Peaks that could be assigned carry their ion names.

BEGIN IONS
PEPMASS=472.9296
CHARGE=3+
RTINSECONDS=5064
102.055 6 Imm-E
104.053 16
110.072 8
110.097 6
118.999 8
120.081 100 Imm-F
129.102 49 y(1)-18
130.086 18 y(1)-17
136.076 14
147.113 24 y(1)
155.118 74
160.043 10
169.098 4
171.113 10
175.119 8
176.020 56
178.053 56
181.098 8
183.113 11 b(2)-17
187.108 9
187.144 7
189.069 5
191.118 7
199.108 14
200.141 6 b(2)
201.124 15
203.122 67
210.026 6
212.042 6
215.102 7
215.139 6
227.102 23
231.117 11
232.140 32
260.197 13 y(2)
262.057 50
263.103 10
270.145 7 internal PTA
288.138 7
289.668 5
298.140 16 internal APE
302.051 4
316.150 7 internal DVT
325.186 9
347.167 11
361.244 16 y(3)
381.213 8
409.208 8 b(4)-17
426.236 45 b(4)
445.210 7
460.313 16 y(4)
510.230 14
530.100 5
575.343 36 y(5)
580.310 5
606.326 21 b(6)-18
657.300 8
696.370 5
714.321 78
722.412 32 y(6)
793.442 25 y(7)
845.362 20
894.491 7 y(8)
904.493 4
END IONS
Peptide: KAPEPTAFDVTLK [0.99]
Precursor error: +0.7 ppm
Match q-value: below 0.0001
From protein: Ribosomal protein l7/l12-like protein (LtaPh_3133300, A0A640KPU9)
Position in protein: 136-148
Taxon: Leishmania tarentolae
Observed mass: 1415.767 Da

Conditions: Species listed for the study: Leishmania tarentolae and Trypanosoma cruzi cruzi. The protein sample was treated with trypsin for digestion. The spectra were recorded on Q Exactive.